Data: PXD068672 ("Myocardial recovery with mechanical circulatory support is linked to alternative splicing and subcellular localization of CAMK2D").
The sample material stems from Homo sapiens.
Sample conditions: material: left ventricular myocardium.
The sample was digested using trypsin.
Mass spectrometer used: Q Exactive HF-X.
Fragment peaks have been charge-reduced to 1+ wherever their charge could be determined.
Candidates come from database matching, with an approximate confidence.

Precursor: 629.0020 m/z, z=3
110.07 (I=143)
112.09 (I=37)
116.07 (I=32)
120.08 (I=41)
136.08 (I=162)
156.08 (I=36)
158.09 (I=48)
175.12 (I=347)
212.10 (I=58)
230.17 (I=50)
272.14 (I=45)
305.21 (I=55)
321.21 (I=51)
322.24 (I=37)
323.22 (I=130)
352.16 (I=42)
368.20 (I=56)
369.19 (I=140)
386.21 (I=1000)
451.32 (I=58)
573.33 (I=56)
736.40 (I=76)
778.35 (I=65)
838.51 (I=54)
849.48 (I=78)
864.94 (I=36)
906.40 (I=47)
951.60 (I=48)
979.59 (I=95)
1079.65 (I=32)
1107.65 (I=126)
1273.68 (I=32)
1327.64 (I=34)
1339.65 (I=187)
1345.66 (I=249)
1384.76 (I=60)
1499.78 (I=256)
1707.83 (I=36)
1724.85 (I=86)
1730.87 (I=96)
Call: (tmtpro)-REYLLQYNDPNR
Posterior probability: 0.90
Theoretical neutral mass: 1883.9815 Da; Precursor error: +1.4 ppm; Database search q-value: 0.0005; Taxon: Homo sapiens; Neutral mass: 1883.984 Da; Stretches of unproven order: R1-L5, Y7-N8, P10-N11
Identified fragments: y1 175.12; y3 386.21; y6 778.35; y7 906.40; b5 979.59; b6 1107.65; b8 1384.76; b9 1499.78; y1-NH3 158.09; y2-NH3 272.14; y3-H2O 368.20; y3-NH3 369.19; b2-NH3 573.33; b3-NH3 736.40; b4-NH3 849.48; a5 951.60; a6 1079.65; PN internal 212.10; imm R-NH3 112.09; imm Y 136.08; whole tag 305.21